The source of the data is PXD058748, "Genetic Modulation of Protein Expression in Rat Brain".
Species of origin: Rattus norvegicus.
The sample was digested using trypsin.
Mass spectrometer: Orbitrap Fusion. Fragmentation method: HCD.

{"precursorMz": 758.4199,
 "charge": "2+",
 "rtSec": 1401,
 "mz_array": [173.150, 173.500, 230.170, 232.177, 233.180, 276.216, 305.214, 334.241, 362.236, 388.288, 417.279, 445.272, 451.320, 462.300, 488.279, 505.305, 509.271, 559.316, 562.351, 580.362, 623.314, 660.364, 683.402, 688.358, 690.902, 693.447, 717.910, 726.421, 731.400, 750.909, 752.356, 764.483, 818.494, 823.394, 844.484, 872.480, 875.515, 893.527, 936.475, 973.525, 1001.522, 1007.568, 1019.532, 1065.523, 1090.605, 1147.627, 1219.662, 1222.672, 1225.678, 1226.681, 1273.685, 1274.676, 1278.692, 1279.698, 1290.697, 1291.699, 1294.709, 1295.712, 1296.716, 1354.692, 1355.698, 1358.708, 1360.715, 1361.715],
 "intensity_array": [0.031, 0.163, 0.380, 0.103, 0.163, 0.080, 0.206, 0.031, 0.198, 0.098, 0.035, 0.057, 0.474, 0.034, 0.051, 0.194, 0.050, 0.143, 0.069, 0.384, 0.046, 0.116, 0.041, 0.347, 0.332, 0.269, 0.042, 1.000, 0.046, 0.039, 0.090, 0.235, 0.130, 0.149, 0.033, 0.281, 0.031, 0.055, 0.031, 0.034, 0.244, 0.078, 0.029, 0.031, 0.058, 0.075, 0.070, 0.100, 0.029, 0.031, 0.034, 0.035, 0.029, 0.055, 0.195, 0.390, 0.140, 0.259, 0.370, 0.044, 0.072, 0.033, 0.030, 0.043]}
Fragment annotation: y(1) +K(tmtpro) (451.320), y(2) +E (580.362), y(3) +L (693.447), y(4) +A (764.483), y(5) +E (893.527), y(6) +N (1007.568), b(1) +(tmtpro)-G (362.236), b(2) +M(ox) (509.271), b(3) +N (623.314), b(4) +E (752.356), b(5) +A (823.394), b(6) +L (936.475), b(7) +E (1065.523), y(2)-H2O (562.351), y(5)-H2O (875.515), y(7)-CH4SO (1090.605), b(2)-CH4SO (445.272), b(3)-CH4SO (559.316), b(4)-CH4SO (688.358), b(6)-CH4SO (872.480), b(7)-CH4SO (1001.522), a(1) (334.241), p-CH4SO²⁺ (726.421), intact tag (305.214)
Rank 1: (tmtpro)-GM(ox)NEALEK(tmtpro), probability 0.99
Mods: a TMTpro tag on the N-terminus, oxidation on M2 and a TMTpro tag on K8
Chemical formula: C52[13C]14H112N12[15N]4O21S
Explained intensity: 52%
Cleavages seen: 7 of 7
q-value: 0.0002
From protein: Neurofilament light polypeptide (Nefl, P19527)
Residues: 325-332
Precursor neutral mass: 1514.825 Da
Residues the ladder does not order: none